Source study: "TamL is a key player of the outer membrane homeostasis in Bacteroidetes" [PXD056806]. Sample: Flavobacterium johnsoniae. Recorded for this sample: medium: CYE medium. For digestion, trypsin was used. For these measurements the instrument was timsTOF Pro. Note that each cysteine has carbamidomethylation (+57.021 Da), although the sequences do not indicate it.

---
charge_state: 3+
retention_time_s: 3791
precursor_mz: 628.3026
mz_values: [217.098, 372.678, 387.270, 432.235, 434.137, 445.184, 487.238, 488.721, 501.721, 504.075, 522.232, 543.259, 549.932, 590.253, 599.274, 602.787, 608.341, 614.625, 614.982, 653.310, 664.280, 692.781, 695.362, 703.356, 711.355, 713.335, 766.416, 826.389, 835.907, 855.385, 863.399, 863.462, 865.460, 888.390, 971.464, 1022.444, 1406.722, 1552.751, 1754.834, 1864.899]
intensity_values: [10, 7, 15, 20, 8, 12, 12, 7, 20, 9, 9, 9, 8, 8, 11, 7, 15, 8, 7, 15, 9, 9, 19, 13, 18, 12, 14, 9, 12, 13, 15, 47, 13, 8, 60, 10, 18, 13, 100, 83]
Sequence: GASDFYQ[Deamidated]HIPASYLNAK [0.85]
Formula: C86H123N21O27
Calculated mass: 1881.8897 Da
Mass error: -2.0 ppm
Explained intensity: 40%
Protein: Peptidase family M28 (SAMN05444388_102191, A0A1M5IP66)
Organism: Flavobacterium johnsoniae
Peaks accounted for: 432.235 -> y8++, 445.184 -> b8-H2O++, 501.721 -> b9-H2O++, 543.259 -> YQ[Deamidated]HI internal, 608.341 -> y5+, 695.362 -> y6+, 703.356 -> y12++, 766.416 -> y7+, 863.462 -> y8+, 1552.751 -> y13+, 1754.834 -> y15+